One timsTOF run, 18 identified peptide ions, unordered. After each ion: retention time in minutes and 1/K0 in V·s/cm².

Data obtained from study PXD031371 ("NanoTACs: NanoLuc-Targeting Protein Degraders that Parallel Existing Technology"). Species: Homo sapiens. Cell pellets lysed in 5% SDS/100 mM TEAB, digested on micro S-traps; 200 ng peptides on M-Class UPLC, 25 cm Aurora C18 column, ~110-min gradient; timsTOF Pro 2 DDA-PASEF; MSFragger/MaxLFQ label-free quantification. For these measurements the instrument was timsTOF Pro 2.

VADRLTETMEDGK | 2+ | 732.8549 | 47.1 min | 0.971
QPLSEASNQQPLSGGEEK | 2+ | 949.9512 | 49.4 min | 1.062
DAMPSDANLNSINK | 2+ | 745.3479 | 61.1 min | 0.981
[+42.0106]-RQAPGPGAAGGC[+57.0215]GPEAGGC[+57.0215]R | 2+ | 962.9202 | 53.3 min | 1.087
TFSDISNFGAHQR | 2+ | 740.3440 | 56.2 min | 1.017
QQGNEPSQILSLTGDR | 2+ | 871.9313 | 75.5 min | 1.047
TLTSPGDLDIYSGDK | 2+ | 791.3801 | 76.1 min | 0.979
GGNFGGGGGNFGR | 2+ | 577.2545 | 41.4 min | 0.850
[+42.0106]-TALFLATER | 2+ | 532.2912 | 70.3 min | 0.876
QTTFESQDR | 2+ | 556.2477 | 15.0 min | 0.828
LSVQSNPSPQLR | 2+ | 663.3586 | 51.3 min | 0.908
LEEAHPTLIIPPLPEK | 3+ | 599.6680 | 86.4 min | 0.807
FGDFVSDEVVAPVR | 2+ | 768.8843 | 88.1 min | 0.994
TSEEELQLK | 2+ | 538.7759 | 45.4 min | 0.836
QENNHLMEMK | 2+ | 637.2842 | 36.9 min | 0.906
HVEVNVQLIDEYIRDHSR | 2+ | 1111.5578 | 87.7 min | 1.214
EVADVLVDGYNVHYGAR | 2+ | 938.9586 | 78.7 min | 1.174
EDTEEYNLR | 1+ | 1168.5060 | 43.3 min | 1.524